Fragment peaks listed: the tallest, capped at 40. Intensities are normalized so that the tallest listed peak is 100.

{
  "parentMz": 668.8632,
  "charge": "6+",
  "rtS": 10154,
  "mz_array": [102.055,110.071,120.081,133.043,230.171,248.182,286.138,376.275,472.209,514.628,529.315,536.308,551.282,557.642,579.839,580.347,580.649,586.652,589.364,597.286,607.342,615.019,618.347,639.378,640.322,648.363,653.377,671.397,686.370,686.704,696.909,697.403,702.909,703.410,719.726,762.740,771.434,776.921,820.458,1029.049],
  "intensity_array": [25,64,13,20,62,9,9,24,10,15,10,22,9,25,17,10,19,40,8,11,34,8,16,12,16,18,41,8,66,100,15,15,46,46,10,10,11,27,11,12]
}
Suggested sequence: [TMT6plex]-C[Carbamidomethyl]K[TMT6plex]PVNTFVHESLADVQAVC[Carbamidomethyl]SQK[TMT6plex]NVAC[Carbamidomethyl]K[TMT6plex] picked at isotope +2 (0.50); [TMT6plex]-C[Carbamidomethyl]K[TMT6plex]PVNTFVHESLADVQ[Deamidated]AVC[Carbamidomethyl]SQK[TMT6plex]NVAC[Carbamidomethyl]K[TMT6plex] picked at isotope +1 (0.45)
Organism: Bos taurus
Observed mass: 4007.136 Da (M+2 peak)
Assignments, assuming the first:
imm(E): 102.055
imm(H): 110.071
imm(F): 120.081
imm(C(cam)): 133.043
whole tag: 230.171
internal ADV: 286.138
y1: 376.275
b9 3+: 514.628
b5 2+: 529.315
y2: 536.308
b10 3+: 557.642
b6 2+: 579.839
b11 3+: 586.652
y6 2+: 589.364
y3: 607.342
b7 2+: 653.377
b14 3+: 686.370
b14 3+ iso1: 686.704
y8 2+: 696.909
b8 2+: 702.909
b8 2+ iso1: 703.410
b9 2+: 771.434
y9 2+: 776.921
y5: 820.458
b14 2+: 1029.049

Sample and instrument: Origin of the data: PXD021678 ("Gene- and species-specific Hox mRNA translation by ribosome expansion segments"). organism=Mus musculus. Conditions of this sample: strain: C3H/10T1/2; material: cell lysate; extract: 4xS1m aptamer RNA pulldown, RNase A eluate. Cleaved with trypsin. Fragment spectra were generated by HCD and measured on LTQ Orbitrap Elite.